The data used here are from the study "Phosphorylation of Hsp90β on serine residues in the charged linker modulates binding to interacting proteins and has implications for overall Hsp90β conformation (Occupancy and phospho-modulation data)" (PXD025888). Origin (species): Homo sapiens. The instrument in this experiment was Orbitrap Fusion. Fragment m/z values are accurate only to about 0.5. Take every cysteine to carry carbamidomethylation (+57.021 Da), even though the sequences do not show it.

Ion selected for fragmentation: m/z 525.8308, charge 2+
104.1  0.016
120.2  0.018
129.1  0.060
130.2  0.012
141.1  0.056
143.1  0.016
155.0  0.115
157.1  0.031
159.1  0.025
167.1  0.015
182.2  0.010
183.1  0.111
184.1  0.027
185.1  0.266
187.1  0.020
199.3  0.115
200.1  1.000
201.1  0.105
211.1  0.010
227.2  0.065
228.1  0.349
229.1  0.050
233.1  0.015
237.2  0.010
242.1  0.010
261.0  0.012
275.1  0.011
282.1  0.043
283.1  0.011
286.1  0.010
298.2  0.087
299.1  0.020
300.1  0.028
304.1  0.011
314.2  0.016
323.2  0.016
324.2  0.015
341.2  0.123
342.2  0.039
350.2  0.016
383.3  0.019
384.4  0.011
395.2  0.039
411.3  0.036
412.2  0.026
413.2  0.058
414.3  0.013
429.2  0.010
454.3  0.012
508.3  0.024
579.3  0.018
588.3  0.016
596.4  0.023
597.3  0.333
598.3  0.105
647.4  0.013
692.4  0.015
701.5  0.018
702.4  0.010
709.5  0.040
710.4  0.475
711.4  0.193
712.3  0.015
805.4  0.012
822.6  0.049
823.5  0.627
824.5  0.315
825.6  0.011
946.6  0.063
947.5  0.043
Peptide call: NIIIALIDR[+10.0083]
Est. probability: 0.99
Molecular formula: C41[13C]6H85N9[15N]4O13 | Precursor mass error: -0.2 ppm | Cleavages seen: 6 of 8 | Precursor neutral mass: 1049.647 Da | Order taken from the database: N1-I2, A5-L6
Annotation: 185.1 (y1), 200.1 (a2), 228.1 (b2), 282.1 (y2-18), 300.1 (y2), 341.2 (b3), 395.2 (y3-18), 413.2 (y3), 414.3 (y3+i), 597.3 (y5), 598.3 (y5+i), 710.4 (y6), 711.4 (y6+i), 823.5 (y7), 824.5 (y7+i)